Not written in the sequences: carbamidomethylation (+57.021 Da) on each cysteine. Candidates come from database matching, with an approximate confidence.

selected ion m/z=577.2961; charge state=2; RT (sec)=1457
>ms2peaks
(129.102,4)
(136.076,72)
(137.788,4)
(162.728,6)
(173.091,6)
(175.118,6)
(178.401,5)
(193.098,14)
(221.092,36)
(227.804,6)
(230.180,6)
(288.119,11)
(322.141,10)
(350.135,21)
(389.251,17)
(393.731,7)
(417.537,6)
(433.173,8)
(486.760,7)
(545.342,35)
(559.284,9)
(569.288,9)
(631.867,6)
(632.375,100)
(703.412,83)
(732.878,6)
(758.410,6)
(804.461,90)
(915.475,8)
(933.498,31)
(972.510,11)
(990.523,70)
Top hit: YGETASGVTLR 99%
Calculated monoisotopic mass: 1152.5775 Da
Precursor error: +0.1 ppm
Share of listed intensity explained: 89%
Backbone bonds with an ion: 8 of 10
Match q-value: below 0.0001
Order not shown by the fragments: G7-V8, T9-L10
Fragment ions:
  175.118 y1 +R
  389.251 y3 +TL
  545.342 y5 +GV
  632.375 y6 +S
  703.412 y7 +A
  804.461 y8 +T
  933.498 y9 +E
  990.523 y10 +G
  221.092 b2 +YG
  350.135 b3 +E
  393.731 y8-H2O^2
  972.510 y10-H2O
  486.760 y10-H2O^2
  433.173 b4-H2O
  193.098 a2
  322.141 a3
  173.091 TA internal
  288.119 GET internal
  136.076 imm Y

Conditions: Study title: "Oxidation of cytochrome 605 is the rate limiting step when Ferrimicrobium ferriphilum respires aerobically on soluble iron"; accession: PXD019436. Origin (species): Ferrimicrobium acidiphilum DSM 19497. Peptides were generated by digestion with trypsin. The instrument was Orbitrap Fusion, and the fragmentation method was HCD.